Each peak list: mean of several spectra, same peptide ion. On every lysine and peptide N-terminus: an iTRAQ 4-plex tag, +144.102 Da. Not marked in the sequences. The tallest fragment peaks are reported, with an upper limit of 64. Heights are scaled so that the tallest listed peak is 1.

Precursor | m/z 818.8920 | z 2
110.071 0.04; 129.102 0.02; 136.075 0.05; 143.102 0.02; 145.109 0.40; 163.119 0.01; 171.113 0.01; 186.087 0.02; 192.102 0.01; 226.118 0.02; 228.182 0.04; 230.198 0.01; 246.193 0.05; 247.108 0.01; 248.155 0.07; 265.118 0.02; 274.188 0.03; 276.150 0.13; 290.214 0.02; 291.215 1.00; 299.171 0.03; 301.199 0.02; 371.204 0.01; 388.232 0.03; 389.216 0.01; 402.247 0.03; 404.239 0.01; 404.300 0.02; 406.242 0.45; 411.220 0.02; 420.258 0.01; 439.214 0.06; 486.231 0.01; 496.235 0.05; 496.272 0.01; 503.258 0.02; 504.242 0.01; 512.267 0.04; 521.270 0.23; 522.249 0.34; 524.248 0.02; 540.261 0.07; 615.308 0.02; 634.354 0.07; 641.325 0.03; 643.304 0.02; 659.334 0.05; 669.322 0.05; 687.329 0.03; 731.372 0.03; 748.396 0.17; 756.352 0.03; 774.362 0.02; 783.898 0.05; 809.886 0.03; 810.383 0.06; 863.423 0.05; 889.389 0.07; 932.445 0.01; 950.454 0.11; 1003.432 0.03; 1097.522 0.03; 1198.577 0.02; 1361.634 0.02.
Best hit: MYTFSDNIDDK
Confidence: very high
Competing matches: none found
PTMs: only the fixed ones | Molecular formula: C66[13C]6H109N15[15N]2O24S | Share of listed intensity explained: 86% | Bond coverage: 10 of 10 | Residues the ladder does not order: none
Identified fragments:
110.071 0.04 (n/a); 129.102 0.02 (n/a); 136.075 0.05 (Y immonium); 143.102 0.02 (n/a); 145.109 0.40 (whole tag); 163.119 0.01 (n/a); 171.113 0.01 (n/a); 186.087 0.02 (n/a); 192.102 0.01 (n/a); 226.118 0.02 (n/a); 228.182 0.04 (n/a); 230.198 0.01 (n/a); 246.193 0.05 (n/a); 247.108 0.01 (internal YT-H2O); 248.155 0.07 (a1); 265.118 0.02 (internal YT); 274.188 0.03 (y1-NH3); 276.150 0.13 (b1); 290.214 0.02 (n/a); 291.215 1.00 (y1); 299.171 0.03 (n/a); 301.199 0.02 (n/a); 371.204 0.01 (n/a); 388.232 0.03 (y2-H2O); 389.216 0.01 (y2-NH3); 402.247 0.03 (n/a); 404.239 0.01 (n/a); 404.300 0.02 (n/a); 406.242 0.45 (y2); 411.220 0.02 (a2); 420.258 0.01 (n/a); 439.214 0.06 (b2); 486.231 0.01 (n/a); 496.235 0.05 (n/a); 496.272 0.01 (n/a); 503.258 0.02 (y3-H2O); 504.242 0.01 (y3-NH3); 512.267 0.04 (a3); 521.270 0.23 (y3); 522.249 0.34 (b3-H2O); 524.248 0.02 (n/a); 540.261 0.07 (b3); 615.308 0.02 (n/a); 634.354 0.07 (y4); 641.325 0.03 (n/a); 643.304 0.02 (n/a); 659.334 0.05 (a4); 669.322 0.05 (b4-H2O); 687.329 0.03 (b4); 731.372 0.03 (y5-NH3); 748.396 0.17 (y5); 756.352 0.03 (b5-H2O); 774.362 0.02 (b5); 783.898 0.05 (n/a); 809.886 0.03 (p-H2O(2+)); 810.383 0.06 (p-NH3(2+)); 863.423 0.05 (y6); 889.389 0.07 (b6); 932.445 0.01 (y7-H2O); 950.454 0.11 (y7); 1003.432 0.03 (b7); 1097.522 0.03 (y8); 1198.577 0.02 (y9); 1361.634 0.02 (y10).

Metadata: Sample species: Plasmodium falciparum. MS/MS fragmentation: HCD.